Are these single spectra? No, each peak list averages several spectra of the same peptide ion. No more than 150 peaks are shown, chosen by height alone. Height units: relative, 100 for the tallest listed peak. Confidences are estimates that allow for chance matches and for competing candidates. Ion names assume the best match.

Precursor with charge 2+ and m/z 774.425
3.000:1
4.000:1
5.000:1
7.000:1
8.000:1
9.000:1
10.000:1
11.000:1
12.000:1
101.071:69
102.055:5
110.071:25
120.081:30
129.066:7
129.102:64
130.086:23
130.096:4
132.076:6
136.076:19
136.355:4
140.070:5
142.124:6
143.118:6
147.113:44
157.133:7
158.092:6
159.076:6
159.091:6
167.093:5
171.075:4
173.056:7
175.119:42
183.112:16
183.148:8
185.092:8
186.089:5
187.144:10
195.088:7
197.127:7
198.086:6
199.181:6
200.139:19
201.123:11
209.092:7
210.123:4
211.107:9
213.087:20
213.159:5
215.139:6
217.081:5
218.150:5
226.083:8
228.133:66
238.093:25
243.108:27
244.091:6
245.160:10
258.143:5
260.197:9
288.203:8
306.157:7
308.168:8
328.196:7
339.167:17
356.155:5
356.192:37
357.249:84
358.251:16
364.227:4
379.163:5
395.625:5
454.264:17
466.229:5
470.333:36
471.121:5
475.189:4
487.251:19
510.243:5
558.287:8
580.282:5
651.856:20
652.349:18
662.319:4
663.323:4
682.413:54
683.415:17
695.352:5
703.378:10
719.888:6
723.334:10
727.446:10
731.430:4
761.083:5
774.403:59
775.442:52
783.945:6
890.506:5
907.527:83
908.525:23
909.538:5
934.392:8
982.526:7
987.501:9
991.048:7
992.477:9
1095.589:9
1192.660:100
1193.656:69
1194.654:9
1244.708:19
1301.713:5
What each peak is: y1 +K 147.113, y2 +L 260.197, y3 +P 357.249, y4 +I 470.333, y6 +PD 682.413, y8 +PQ 907.527, y8^2+ 454.264, y10 +ST 1095.589, y11 +P 1192.660, b2 +LN 228.133, b3 +Q 356.192, y1-H2O 129.102, y1-NH3 130.086, y8-NH3 890.506, y12-H2O^2+ 651.856, y12-NH3^2+ 652.349, b2-H2O 210.123, b2-NH3 211.107, b3-NH3 339.167, a2 200.139, a3 328.196, int PS 185.092, int PD 213.087, int NQ 243.108, Imm-Q 101.071, y3 M+1 358.251, y6 M+1 683.415, y8 M+1 908.525, y8 M+2 909.538, y11 M+1 1193.656, y11 M+2 1194.654
Rank 1: LNQPSTPQPDIPLK (99%)
PTMs: none
Chemical formula: C69H114N18O22
Explained intensity: 59%
Backbone bonds with an ion: 9 of 13
Protein match: Uncharacterized protein YhhA (yhhA, P0ADX7)
Location: 129-142
Order not shown by the fragments: L1-N2, S5-T6, P7-Q8, P9-D10

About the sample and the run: Sample organism: Escherichia coli. MS2 fragmentation method: HCD.